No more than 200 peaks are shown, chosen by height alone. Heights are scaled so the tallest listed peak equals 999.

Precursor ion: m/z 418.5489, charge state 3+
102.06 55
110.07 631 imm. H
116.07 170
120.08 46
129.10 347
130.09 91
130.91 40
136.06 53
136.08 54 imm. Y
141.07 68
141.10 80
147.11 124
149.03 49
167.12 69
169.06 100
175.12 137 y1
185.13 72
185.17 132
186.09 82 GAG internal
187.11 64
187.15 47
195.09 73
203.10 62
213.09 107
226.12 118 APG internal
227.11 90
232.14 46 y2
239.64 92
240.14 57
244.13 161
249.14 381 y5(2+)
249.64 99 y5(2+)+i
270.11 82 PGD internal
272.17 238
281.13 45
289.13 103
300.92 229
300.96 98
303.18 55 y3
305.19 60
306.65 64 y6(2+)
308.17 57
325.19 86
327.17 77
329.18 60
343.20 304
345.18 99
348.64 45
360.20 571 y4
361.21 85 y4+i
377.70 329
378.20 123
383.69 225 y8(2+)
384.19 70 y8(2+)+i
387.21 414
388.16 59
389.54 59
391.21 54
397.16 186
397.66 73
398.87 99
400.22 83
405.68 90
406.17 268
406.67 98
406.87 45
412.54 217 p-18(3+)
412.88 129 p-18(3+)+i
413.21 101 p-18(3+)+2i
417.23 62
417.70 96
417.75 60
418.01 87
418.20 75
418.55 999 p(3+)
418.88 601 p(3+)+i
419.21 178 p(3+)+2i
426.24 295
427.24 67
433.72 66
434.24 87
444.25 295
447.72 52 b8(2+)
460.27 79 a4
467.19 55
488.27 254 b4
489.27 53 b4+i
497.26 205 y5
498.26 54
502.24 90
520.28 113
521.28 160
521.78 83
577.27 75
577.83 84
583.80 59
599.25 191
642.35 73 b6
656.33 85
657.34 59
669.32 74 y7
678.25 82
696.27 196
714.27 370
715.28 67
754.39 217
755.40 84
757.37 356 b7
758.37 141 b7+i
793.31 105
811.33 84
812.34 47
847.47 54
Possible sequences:
1) [+26.0157]-RAYAPGDHGAGR (confidence 45%)

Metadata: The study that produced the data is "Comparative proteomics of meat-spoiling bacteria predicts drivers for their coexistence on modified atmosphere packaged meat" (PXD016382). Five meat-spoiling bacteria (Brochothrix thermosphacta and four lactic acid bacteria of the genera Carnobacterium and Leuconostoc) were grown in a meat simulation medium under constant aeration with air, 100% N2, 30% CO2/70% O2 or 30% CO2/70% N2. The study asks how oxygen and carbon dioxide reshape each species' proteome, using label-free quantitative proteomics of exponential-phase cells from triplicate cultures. Experimental condition: material: bacterial cells; medium: meat simulation medium; time: exponential growth phase. The peptides come from proteins digested with trypsin. Instrument: Q Exactive HF-X (fragmentation by HCD).